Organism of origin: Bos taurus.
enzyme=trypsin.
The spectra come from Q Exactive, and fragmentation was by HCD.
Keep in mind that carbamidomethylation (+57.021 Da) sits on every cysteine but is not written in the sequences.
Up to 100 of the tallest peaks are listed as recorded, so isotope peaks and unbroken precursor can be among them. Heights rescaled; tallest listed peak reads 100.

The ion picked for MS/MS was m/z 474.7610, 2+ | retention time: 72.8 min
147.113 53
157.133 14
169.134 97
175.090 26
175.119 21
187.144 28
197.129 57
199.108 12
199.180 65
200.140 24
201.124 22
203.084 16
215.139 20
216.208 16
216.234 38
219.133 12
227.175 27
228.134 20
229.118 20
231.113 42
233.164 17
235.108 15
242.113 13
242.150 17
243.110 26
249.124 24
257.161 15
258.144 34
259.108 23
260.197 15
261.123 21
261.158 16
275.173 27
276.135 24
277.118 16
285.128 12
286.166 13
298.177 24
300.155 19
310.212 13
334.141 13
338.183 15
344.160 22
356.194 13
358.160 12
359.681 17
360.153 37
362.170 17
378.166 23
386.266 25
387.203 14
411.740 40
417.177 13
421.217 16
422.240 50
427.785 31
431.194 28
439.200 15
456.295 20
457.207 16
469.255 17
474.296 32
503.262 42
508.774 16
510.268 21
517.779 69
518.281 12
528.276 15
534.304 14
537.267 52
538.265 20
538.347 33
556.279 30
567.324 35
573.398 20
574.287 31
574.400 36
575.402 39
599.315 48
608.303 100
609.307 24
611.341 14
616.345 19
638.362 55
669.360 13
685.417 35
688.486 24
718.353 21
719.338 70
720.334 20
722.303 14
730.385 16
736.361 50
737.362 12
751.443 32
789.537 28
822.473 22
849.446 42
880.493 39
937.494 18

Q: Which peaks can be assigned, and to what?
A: y1 +K (147.113), y2 +Q (275.173), y3 +F (422.240), y4 +D (537.267), y5 +A (608.303), y6 +Q (736.361), y7 +L (849.446), y2-H2O (257.161), y2-NH3 (258.144), y6-H2O (718.353), y6-NH3 (719.338), y6-H2O(2+) (359.681), y5 iso1 (609.307), y6 iso1 (737.362)

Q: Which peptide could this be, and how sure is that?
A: VLQADFQK - almost certain

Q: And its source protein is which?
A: Hemoglobin subunit beta (HBB, P02070), residues 124 to 131.